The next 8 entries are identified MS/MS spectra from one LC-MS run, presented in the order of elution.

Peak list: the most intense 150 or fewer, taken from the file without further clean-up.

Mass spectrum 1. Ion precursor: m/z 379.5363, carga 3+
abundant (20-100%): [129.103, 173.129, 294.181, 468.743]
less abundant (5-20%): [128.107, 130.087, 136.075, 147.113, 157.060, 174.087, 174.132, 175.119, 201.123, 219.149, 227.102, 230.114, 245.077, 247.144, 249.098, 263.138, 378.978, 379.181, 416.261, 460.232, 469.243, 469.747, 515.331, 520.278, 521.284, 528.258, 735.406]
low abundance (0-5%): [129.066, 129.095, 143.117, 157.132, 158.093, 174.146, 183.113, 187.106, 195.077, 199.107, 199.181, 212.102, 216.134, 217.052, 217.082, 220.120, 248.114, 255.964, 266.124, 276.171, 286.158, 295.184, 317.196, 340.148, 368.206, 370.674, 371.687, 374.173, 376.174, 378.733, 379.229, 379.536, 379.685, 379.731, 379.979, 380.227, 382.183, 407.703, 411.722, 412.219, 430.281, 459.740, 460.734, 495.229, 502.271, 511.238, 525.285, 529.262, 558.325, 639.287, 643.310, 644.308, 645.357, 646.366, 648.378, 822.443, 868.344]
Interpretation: SINSSKPEFK
How sure: 0.99
Modifications: none; Calculated mass: 1135.5873 Da; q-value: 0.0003; Source protein: Uncharacterized protein DDB_G0284459 (DDB_G0284459, Q54PM6); Location: 592-601
Peaks accounted for:
- 129.103: y(1)-18
- 130.087: y(1)-17
- 147.113: y(1)
- 173.129: a(2)
- 174.132: a(2) isotope
- 183.113: b(2)-18
- 199.107: internal PE-28
- 201.123: b(2)
- 216.134: internal SK
- 227.102: internal PE
- 276.171: y(2)-18
- 294.181: y(2)
- 295.184: y(2) isotope
- 368.206: y(6)^2+
- 374.173: internal PEF
- 379.536: precursor^3+
- 411.722: y(7)^2+
- 459.740: y(8)-18^2+
- 460.232: y(8)-17^2+
- 460.734: y(8)-17^2+ isotope
- 468.743: y(8)^2+
- 469.243: y(8)^2+ isotope
- 469.747: y(8)^2+ 2nd isotope
- 502.271: y(4)-18
- 520.278: y(4)
- 521.284: y(4) isotope
- 525.285: y(9)^2+
- 648.378: y(5)
- 735.406: y(6)
- 822.443: y(7)

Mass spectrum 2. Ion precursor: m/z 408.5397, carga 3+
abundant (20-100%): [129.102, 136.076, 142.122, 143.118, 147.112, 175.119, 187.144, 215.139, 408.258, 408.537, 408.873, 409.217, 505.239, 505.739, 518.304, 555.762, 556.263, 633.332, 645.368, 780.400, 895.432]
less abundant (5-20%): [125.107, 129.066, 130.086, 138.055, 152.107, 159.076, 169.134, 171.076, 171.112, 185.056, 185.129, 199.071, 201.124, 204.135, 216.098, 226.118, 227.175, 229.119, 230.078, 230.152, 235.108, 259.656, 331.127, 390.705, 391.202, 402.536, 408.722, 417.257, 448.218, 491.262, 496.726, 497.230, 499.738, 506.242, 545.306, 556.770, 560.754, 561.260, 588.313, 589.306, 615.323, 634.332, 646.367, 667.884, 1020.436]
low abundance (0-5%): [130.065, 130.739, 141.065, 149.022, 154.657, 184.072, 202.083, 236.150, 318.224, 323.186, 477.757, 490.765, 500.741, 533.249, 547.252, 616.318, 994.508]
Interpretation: LTNDFDTNKR
How sure: 0.99
Modifications: none; Calculated mass: 1222.5942 Da; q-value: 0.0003; Source protein: Small ribosomal subunit protein eS17 (rps17, P42520); Location: 24-33
Peaks accounted for:
- 175.119: y(1)
- 187.144: a(2)
- 202.083: internal ND-28
- 215.139: b(2)
- 216.098: internal TN
- 230.078: internal ND
- 259.656: y(4)^2+
- 331.127: internal TND
- 390.705: y(6)^2+
- 402.536: precursor-18^3+
- 408.537: precursor^3+
- 408.873: precursor^3+ isotope
- 417.257: y(3)
- 448.218: y(7)^2+
- 496.726: y(8)-17^2+
- 497.230: y(8)-17^2+ isotope
- 505.239: y(8)^2+
- 505.739: y(8)^2+ isotope
- 506.242: y(8)^2+ 2nd isotope
- 518.304: y(4)
- 547.252: y(9)-17^2+
- 555.762: y(9)^2+
- 556.263: y(9)^2+ isotope
- 556.770: y(9)^2+ 2nd isotope
- 615.323: y(5)-18
- 633.332: y(5)
- 634.332: y(5) isotope
- 780.400: y(6)
- 895.432: y(7)

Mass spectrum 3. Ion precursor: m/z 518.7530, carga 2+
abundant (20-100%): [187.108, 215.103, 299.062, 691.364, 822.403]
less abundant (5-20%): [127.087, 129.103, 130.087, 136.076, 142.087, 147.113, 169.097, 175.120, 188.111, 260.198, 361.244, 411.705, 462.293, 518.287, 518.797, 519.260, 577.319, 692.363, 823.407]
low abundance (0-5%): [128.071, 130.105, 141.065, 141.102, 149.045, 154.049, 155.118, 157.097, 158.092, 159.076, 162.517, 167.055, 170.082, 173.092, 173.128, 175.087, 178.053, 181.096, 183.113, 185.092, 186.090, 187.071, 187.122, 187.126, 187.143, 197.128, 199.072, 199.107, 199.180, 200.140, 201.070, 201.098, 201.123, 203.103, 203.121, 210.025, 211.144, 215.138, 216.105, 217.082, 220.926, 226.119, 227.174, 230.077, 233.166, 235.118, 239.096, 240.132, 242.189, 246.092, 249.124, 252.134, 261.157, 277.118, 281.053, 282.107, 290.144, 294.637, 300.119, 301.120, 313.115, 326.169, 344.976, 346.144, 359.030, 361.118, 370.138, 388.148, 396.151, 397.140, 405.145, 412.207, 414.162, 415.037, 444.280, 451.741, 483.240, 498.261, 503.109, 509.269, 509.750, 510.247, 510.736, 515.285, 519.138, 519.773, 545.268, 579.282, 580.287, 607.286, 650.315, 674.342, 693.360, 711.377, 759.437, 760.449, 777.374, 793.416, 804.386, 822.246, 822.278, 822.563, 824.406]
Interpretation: DVMNDTTLK
How sure: 0.99
Modifications: none; Calculated mass: 1035.4907 Da; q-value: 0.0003; Source protein: Guanine nucleotide-binding protein subunit beta (gpbA, P36408); Location: 28-36
Peaks accounted for:
- 129.103: y(1)-18
- 130.087: y(1)-17
- 130.105: y(1)-18 isotope
- 147.113: y(1)
- 185.092: internal TT-18
- 187.108: a(2)
- 187.143: internal TL-28
- 197.128: internal TL-18
- 199.072: internal DT-18
- 203.103: internal TT
- 215.103: b(2)
- 215.138: internal TL
- 216.105: b(2) isotope
- 217.082: internal DT
- 230.077: internal ND
- 242.189: y(2)-18
- 246.092: internal MN
- 260.198: y(2)
- 346.144: b(3)
- 361.118: internal MND
- 361.244: y(3)
- 411.705: y(7)^2+
- 412.207: y(7)^2+ isotope
- 444.280: y(4)-18
- 462.293: y(4)
- 509.750: precursor-18^2+
- 577.319: y(5)
- 674.342: y(6)-17
- 691.364: y(6)
- 692.363: y(6) isotope
- 804.386: y(7)-18
- 822.403: y(7)
- 823.407: y(7) isotope
- 824.406: y(7) 2nd isotope

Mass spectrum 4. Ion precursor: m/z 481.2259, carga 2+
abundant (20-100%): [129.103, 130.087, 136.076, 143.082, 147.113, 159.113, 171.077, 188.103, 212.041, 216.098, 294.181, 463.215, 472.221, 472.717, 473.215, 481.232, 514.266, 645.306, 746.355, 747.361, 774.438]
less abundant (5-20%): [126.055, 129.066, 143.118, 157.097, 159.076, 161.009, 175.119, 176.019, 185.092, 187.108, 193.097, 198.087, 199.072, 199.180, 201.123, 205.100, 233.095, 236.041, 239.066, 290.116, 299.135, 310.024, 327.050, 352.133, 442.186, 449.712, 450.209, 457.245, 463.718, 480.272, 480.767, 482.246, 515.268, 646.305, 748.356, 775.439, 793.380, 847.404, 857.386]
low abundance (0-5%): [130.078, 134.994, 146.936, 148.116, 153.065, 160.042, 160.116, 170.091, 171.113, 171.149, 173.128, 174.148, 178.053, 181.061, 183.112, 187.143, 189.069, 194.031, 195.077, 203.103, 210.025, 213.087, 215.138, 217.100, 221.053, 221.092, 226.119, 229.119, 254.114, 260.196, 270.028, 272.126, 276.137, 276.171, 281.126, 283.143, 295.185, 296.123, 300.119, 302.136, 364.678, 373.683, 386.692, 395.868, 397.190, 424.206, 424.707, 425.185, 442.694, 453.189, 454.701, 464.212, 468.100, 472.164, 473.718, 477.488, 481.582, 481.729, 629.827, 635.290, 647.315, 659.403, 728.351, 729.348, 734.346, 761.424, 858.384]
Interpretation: NTTMGYFK
How sure: 0.99
Modifications: none; Calculated mass: 960.4375 Da; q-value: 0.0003; Source protein: Uncharacterized transmembrane protein SSD449 (DDB_G0285345, Q54ND0); Location: 58-65
Peaks accounted for:
- 129.103: y(1)-18
- 130.087: y(1)-17
- 136.076: immonium Y
- 147.113: y(1)
- 148.116: y(1) isotope
- 185.092: internal TT-18
- 188.103: a(2)
- 189.069: internal MG
- 193.097: internal GY-28
- 198.087: b(2)-18
- 199.072: b(2)-17
- 203.103: internal TT
- 205.100: internal TM-28
- 216.098: b(2)
- 217.100: b(2) isotope
- 221.092: internal GY
- 233.095: internal TM
- 276.171: y(2)-18
- 290.116: internal TMG
- 294.181: y(2)
- 295.185: y(2) isotope
- 299.135: b(3)-18
- 300.119: b(3)-17
- 352.133: internal MGY
- 364.678: y(6)-18^2+
- 373.683: y(6)^2+
- 424.206: y(7)^2+
- 424.707: y(7)^2+ isotope
- 457.245: y(3)
- 472.221: precursor-18^2+
- 472.717: precursor-17^2+
- 473.215: precursor-17^2+ isotope
- 473.718: precursor-17^2+ 2nd isotope
- 514.266: y(4)
- 515.268: y(4) isotope
- 645.306: y(5)
- 646.305: y(5) isotope
- 647.315: y(5) 2nd isotope
- 728.351: y(6)-18
- 729.348: y(6)-18 isotope
- 746.355: y(6)
- 747.361: y(6) isotope
- 847.404: y(7)

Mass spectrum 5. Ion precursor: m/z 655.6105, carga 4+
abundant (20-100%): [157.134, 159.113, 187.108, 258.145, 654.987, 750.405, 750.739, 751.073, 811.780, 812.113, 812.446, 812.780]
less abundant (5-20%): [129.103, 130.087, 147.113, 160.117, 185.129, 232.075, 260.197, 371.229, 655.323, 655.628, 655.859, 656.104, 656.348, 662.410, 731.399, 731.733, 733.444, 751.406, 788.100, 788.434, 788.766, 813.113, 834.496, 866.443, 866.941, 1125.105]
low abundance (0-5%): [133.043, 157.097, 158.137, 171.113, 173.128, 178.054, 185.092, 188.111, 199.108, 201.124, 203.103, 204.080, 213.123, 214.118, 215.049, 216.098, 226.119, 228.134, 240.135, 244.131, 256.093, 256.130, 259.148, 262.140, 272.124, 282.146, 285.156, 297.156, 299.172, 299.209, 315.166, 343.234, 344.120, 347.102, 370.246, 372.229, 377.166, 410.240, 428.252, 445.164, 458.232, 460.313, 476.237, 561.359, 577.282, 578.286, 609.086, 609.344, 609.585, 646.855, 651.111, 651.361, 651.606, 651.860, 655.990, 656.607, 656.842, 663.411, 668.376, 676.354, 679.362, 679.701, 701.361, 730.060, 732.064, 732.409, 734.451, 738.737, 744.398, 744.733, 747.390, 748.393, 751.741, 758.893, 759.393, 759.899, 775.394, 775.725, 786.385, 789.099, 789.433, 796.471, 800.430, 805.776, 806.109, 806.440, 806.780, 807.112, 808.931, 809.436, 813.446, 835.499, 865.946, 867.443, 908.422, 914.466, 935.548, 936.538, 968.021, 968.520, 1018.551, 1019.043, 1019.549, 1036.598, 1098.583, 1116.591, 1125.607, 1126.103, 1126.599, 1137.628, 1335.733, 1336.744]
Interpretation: SVAIGGVTNNDKKPTTTTTATTSILK
How sure: 0.99
Modifications: none; Calculated mass: 2618.4127 Da; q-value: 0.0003; Source protein: Nuclear pore complex protein DDB_G0274915 (DDB_G0274915, Q555D2); Location: 218-243
Peaks accounted for:
- 129.103: y(1)-18
- 130.087: y(1)-17
- 147.113: y(1)
- 157.097: internal GV
- 157.134: internal AI-28
- 158.137: internal AI-28 isotope
- 159.113: a(2)
- 160.117: a(2) isotope
- 171.113: internal VA
- 173.128: internal VT-28
- 185.092: internal TT-18
- 185.129: internal AI
- 187.108: b(2)
- 188.111: b(2) isotope
- 199.108: internal PT
- 201.124: internal VT
- 203.103: internal TT
- 214.118: internal GGV
- 216.098: internal TN
- 228.134: internal IGG
- 240.135: b(3)-18
- 244.131: internal DK
- 258.145: b(3)
- 259.148: b(3) isotope
- 260.197: y(2)
- 297.156: internal VTN-18
- 299.172: internal AIGG
- 315.166: internal VTN
- 343.234: a(4)
- 344.120: internal NND
- 371.229: b(4)
- 372.229: b(4) isotope
- 410.240: b(5)-18
- 428.252: b(5)
- 460.313: y(4)
- 561.359: y(5)
- 609.086: y(24)^4+
- 651.111: precursor-18^4+
- 651.361: precursor-17^4+
- 651.606: precursor-17^4+ isotope
- 651.860: precursor-17^4+ 2nd isotope
- 662.410: y(6)
- 663.411: y(6) isotope
- 668.376: y(13)^2+
- 679.362: y(19)^3+
- 679.701: y(19)^3+ isotope
- 731.399: y(21)^3+
- 731.733: y(21)^3+ isotope
- 732.064: y(21)^3+ 2nd isotope
- 733.444: y(7)
- 734.451: y(7) isotope
- 750.405: y(22)^3+
- 750.739: y(22)^3+ isotope
- 751.073: y(22)^3+ 2nd isotope
- 751.406: y(22)^3+ 3rd isotope
- 788.100: y(23)^3+
- 788.434: y(23)^3+ isotope
- 788.766: y(23)^3+ 2nd isotope
- 789.099: y(23)^3+ 3rd isotope
- 796.471: y(15)^2+
- 811.780: y(24)^3+
- 812.113: y(24)^3+ isotope
- 812.446: y(24)^3+ 2nd isotope
- 812.780: y(24)^3+ 3rd isotope
- 834.496: y(8)
- 835.499: y(8) isotope
- 935.548: y(9)
- 968.021: y(18)^2+
- 968.520: y(18)^2+ isotope
- 1018.551: y(19)^2+
- 1036.598: y(10)
- 1116.591: y(22)-17^2+
- 1125.105: y(22)^2+
- 1125.607: y(22)^2+ isotope
- 1126.103: y(22)^2+ 2nd isotope
- 1126.599: y(22)^2+ 3rd isotope
- 1137.628: y(11)
- 1335.733: y(13)
- 1336.744: y(13) isotope
Probably co-isolated: AC(+57.02)DVSRPVVAC(+57.02)AVTVDDK, 3+, precursor 654.65. Ions: b(2) 232.075, y(2) 262.140, b(3) 347.102, y(3) 377.166, y(4) 476.237, y(5) 577.282, y(6) 676.354, y(7) 747.390

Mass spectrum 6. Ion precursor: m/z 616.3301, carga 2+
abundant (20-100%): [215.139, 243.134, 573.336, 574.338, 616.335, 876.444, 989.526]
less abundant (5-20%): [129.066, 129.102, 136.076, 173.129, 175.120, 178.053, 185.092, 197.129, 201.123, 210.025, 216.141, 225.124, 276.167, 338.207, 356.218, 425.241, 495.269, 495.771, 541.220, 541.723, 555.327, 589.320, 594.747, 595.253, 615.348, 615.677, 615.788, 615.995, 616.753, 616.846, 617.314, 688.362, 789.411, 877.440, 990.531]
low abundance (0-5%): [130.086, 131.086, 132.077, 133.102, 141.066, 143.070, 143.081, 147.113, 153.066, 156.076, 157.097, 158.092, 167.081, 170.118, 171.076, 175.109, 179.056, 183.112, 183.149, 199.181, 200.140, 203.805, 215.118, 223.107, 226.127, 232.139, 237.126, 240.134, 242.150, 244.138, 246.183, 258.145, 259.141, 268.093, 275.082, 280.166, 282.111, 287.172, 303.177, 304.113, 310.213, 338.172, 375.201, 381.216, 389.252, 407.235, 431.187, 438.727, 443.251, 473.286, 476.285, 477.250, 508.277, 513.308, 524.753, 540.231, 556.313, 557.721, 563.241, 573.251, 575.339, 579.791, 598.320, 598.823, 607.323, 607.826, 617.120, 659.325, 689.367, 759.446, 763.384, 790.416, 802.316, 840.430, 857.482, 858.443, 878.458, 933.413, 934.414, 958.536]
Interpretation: EIISTDPSITR
How sure: 0.99
Modifications: none; Calculated mass: 1230.6456 Da; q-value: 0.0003; Source protein: WAPL domain-containing protein (DDB_G0281709, Q54TJ5); Location: 493-503
Peaks accounted for:
- 157.097: internal PS-28
- 158.092: y(1)-17
- 167.081: internal PS-18
- 173.129: internal IS-28
- 175.120: y(1)
- 183.112: internal IS-18
- 185.092: internal PS
- 201.123: internal IS
- 215.139: a(2)
- 216.141: a(2) isotope
- 225.124: b(2)-18
- 226.127: b(2)-18 isotope
- 243.134: b(2)
- 244.138: b(2) isotope
- 259.141: y(2)-17
- 276.167: y(2)
- 287.172: y(5)^2+
- 304.113: internal STD
- 338.207: b(3)-18
- 356.218: b(3)
- 389.252: y(3)
- 425.241: b(4)-18
- 438.727: y(8)^2+
- 443.251: b(4)
- 476.285: y(4)
- 495.269: y(9)^2+
- 495.771: y(9)^2+ isotope
- 555.327: y(5)-18
- 556.313: y(5)-17
- 573.336: y(5)
- 574.338: y(5) isotope
- 575.339: y(5) 2nd isotope
- 607.323: precursor-18^2+
- 607.826: precursor-18^2+ isotope
- 616.335: precursor^2+
- 659.325: b(6)
- 688.362: y(6)
- 689.367: y(6) isotope
- 789.411: y(7)
- 790.416: y(7) isotope
- 876.444: y(8)
- 877.440: y(8) isotope
- 989.526: y(9)
- 990.531: y(9) isotope

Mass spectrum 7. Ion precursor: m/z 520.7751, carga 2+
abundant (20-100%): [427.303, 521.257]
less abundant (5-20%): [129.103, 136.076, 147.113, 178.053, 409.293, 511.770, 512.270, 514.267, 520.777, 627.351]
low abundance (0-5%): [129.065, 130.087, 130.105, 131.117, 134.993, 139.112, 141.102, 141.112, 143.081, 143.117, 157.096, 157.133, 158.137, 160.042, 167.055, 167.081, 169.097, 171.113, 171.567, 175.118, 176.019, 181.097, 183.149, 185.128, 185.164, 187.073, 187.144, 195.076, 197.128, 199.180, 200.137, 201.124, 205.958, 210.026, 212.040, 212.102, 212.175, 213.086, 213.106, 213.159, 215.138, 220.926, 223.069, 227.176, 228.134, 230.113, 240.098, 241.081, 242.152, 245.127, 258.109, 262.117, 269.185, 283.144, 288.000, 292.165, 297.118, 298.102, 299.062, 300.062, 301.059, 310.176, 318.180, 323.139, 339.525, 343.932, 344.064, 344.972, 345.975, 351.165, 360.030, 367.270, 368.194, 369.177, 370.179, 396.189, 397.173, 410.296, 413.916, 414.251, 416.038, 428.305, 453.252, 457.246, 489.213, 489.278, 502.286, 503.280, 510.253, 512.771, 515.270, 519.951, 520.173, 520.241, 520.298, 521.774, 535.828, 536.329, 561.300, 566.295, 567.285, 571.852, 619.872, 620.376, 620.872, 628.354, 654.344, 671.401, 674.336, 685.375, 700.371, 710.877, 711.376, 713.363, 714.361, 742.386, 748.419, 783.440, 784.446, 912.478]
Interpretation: QEGVLGFYK
How sure: 0.99
Modifications: none; Calculated mass: 1039.5338 Da; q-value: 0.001; Source protein: Mitochondrial substrate carrier family protein N (mcfN, Q54BF6); Location: 154-162
Peaks accounted for:
- 129.103: y(1)-18
- 130.087: y(1)-17
- 130.105: y(1)-18 isotope
- 136.076: immonium Y
- 147.113: y(1)
- 230.113: a(2)
- 240.098: b(2)-18
- 241.081: b(2)-17
- 258.109: b(2)
- 292.165: y(2)-18
- 297.118: b(3)-18
- 298.102: b(3)-17
- 310.176: y(2)
- 318.180: internal LGF
- 396.189: b(4)-18
- 397.173: b(4)-17
- 457.246: y(3)
- 510.253: b(5)-17
- 511.770: precursor-18^2+
- 512.270: precursor-18^2+ isotope
- 512.771: precursor-18^2+ 2nd isotope
- 514.267: y(4)
- 515.270: y(4) isotope
- 520.777: precursor^2+
- 566.295: b(6)-18
- 627.351: y(5)
- 628.354: y(5) isotope
- 713.363: b(7)-18
- 714.361: b(7)-18 isotope
- 783.440: y(7)
- 784.446: y(7) isotope
- 912.478: y(8)

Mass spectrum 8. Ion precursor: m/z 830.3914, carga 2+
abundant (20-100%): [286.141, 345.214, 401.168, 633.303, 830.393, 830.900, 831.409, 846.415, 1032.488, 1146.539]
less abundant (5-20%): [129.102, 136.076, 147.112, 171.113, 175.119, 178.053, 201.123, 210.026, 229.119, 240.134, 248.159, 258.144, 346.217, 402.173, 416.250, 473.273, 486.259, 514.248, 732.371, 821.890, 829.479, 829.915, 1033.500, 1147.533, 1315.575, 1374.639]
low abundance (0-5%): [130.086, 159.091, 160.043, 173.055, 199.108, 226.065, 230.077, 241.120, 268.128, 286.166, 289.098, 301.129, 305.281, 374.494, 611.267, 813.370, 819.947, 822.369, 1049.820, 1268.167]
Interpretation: DGIDINWNVC(+57.02)GAPTK
How sure: 0.99
Modifications: carbamidomethylation on C10; Calculated mass: 1658.7723 Da; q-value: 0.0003; Source protein: MRH domain-containing protein (DDB_G0275195, Q553Z2); Location: 193-207
Peaks accounted for:
- 129.102: y(1)-18
- 130.086: y(1)-17
- 147.112: y(1)
- 159.091: immonium W
- 171.113: internal GI
- 173.055: b(2)
- 199.108: internal PT
- 201.123: internal ID-28
- 229.119: internal ID
- 248.159: y(2)
- 258.144: a(3)
- 268.128: b(3)-18
- 286.141: b(3)
- 289.098: internal C(+57.02)GA
- 301.129: internal NW
- 345.214: y(3)
- 346.217: y(3) isotope
- 401.168: b(4)
- 402.173: b(4) isotope
- 416.250: y(4)
- 473.273: y(5)
- 486.259: a(5)
- 514.248: b(5)
- 611.267: b(6)-17
- 633.303: y(6)
- 732.371: y(7)
- 821.890: precursor-17^2+
- 830.393: precursor^2+
- 830.900: precursor^2+ isotope
- 831.409: precursor^2+ 2nd isotope
- 846.415: y(8)
- 1032.488: y(9)
- 1033.500: y(9) isotope
- 1146.539: y(10)
- 1147.533: y(10) isotope
- 1315.575: b(12)
- 1374.639: y(12)

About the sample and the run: Taxonomy: Dictyostelium discoideum. O-fucosylated proteins of Dictyostelium discoideum slugs were captured by immunoprecipitation with anti-O-Ser-fucose antibodies. Wild-type AX3 was compared with a spy knockout lacking the O-fucosyltransferase, using three biological replicates with three technical replicates each. Experimental condition: strain: AX3; genotype: wild type; treatment: immunoprecipitation with anti-O-Ser-fucose antibody; extract: anti-FOS immunoprecipitate. enzyme=trypsin. Acquisition: HCD on Q Exactive Plus.